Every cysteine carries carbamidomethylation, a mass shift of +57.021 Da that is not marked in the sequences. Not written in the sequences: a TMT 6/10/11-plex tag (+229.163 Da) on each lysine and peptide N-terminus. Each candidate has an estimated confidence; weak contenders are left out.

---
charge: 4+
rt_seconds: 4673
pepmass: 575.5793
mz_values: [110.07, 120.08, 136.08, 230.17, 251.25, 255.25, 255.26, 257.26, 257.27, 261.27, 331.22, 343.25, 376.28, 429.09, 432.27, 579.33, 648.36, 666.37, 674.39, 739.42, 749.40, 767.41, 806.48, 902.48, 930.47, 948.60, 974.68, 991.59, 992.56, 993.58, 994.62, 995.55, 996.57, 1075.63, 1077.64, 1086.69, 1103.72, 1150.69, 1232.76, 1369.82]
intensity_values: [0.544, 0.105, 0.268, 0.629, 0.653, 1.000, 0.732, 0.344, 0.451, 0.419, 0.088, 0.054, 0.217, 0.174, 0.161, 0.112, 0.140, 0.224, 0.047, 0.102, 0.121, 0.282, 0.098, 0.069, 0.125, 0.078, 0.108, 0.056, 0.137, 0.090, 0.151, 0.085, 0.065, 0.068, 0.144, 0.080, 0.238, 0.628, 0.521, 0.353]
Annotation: 376.28 (y1); 974.68 (y4); 1103.72 (y5); 1232.76 (y6); 1369.82 (y7); 331.22 (b1); 432.27 (b2); 579.33 (b3); 666.37 (b4); 767.41 (b5); 930.47 (b6); 1086.69 (y5-NH3); 648.36 (b4-H2O); 749.40 (b5-H2O); 739.42 (a5); 902.48 (a6); 110.07 (Imm-H); 120.08 (Imm-F); 136.08 (Imm-Y); 230.17 (whole tag)
Peptide candidates:
#1 TTFSTYHEEQLKK: firm
Mods: only the fixed ones; Calculated mass: 2298.2828 Da; Share of listed intensity explained: 45%; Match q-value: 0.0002; Residues the ladder does not order: Q10-K12

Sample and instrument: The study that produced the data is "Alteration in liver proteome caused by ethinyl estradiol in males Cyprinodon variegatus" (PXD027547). Origin (species): Cyprinodon variegatus. Experimental condition: run type: fraction series; material: liver; sex: male; TMT mix: 5 ethinyl estradiol 100 ng/L pools and 5 solvent control (DMSO) pools; time: 7 days exposure. Proteins were proteolysed with trypsin. These spectra were measured on LTQ Orbitrap Elite.